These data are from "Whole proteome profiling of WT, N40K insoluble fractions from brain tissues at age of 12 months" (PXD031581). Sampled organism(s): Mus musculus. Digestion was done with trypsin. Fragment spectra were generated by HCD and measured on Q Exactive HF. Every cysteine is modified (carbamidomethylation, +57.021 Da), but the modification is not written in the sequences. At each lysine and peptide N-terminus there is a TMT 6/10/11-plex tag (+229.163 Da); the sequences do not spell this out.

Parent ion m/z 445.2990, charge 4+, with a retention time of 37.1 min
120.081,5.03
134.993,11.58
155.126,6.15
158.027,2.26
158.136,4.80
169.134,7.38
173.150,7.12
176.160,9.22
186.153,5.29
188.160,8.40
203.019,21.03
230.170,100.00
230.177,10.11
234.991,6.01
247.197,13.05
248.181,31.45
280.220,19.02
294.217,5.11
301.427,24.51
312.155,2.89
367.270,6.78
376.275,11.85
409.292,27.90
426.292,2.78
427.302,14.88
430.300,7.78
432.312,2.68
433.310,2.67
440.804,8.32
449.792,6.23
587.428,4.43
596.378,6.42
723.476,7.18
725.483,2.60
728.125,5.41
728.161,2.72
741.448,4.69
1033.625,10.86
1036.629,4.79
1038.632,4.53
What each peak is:
  120.081 F immonium
  230.170 whole tag
  294.217 b1^2
  367.270 y2^2
  376.275 y1
  440.804 y3^2
  449.792 b4^2
  587.428 b1
  596.378 y6^2
Matches:
1) KPVDFKK	90%
PTMs: only the fixed ones
Monoisotopic mass: 1777.1637 Da
Cleavages seen: 4 of 6
Neutral mass: 1777.167 Da
Order not fixed by the main ion series: P2-D4